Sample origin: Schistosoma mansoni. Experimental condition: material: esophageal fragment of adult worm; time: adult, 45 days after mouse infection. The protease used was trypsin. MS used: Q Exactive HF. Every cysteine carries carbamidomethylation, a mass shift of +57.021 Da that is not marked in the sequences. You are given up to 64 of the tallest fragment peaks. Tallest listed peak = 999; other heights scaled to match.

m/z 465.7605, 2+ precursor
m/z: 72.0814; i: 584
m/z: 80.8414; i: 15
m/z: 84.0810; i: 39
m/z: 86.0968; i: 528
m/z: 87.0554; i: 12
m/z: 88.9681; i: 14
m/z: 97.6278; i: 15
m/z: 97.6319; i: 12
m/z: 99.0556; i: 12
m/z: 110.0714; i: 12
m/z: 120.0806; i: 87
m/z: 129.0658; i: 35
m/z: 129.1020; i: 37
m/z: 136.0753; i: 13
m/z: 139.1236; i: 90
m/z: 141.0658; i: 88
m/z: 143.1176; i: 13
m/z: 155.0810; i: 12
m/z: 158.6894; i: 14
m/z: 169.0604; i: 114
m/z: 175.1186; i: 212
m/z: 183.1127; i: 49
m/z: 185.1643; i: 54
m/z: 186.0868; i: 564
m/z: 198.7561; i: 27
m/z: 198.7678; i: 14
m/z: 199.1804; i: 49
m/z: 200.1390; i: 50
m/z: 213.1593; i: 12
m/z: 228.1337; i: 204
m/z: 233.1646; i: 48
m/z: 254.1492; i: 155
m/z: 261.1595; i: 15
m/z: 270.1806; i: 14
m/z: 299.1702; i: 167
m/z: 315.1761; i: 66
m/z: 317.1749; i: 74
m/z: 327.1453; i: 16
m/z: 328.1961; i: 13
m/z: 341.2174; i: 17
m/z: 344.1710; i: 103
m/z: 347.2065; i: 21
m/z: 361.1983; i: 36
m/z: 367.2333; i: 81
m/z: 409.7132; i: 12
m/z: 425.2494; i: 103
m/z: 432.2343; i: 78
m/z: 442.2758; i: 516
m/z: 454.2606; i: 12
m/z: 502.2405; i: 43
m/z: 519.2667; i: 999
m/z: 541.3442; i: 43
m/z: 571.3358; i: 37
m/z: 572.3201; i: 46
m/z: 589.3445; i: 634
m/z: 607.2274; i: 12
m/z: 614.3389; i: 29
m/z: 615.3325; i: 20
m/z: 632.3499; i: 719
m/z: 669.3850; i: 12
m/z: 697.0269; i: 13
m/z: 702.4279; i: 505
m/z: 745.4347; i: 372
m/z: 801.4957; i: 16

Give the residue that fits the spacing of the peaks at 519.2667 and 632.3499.
The gap equals 113.0832 and corresponds to leucine or isoleucine (L/I), which has a residue mass of 113.0841.

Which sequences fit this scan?
ANLLSAWR
Certainty: 99%
Not ruled out: none

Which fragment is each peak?
175.1186 → y1
361.1983 → y2
432.2343 → y3
519.2667 → y4
632.3499 → y5
745.4347 → y6
186.0868 → b2
299.1702 → b3
344.1710 → y2-NH3
502.2405 → y4-NH3
614.3389 → y5-H2O
169.0604 → b2-NH3
86.0968 → L/I immonium
87.0554 → N immonium
Probable second peptide in the scan: AGVIFPGIR/2 at m/z 465.28, with b2 129.0658, b3 228.1337, b4 341.2174, y4 442.2758, y5 589.3445, y6 702.4279, y7 801.4957